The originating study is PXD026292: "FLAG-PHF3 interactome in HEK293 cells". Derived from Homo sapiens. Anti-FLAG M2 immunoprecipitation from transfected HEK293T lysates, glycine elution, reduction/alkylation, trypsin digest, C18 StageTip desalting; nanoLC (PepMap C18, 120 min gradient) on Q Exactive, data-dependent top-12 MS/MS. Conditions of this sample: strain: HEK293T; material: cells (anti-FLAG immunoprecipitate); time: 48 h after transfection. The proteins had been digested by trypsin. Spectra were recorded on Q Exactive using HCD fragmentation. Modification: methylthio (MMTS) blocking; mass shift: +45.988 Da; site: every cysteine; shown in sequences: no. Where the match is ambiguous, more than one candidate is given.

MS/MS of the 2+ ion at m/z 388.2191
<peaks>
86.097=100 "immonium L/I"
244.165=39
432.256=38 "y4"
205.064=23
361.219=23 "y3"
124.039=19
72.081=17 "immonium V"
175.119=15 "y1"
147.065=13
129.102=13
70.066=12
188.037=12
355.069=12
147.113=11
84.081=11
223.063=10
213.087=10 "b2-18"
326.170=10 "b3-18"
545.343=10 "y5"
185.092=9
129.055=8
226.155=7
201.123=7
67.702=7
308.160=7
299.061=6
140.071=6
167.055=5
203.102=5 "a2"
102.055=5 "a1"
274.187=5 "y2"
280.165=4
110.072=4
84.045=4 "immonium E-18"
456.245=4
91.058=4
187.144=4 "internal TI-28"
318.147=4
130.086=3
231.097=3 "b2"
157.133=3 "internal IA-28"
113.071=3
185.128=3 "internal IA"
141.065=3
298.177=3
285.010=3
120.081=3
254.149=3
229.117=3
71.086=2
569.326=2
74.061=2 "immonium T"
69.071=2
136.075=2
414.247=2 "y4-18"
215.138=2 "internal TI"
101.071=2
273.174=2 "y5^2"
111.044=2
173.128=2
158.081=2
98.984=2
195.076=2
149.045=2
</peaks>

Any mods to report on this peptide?
None.

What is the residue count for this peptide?
Its length is 7 residues.

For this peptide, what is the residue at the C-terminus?
Arginine (R).

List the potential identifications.
- ETIASVR - near certain, 98%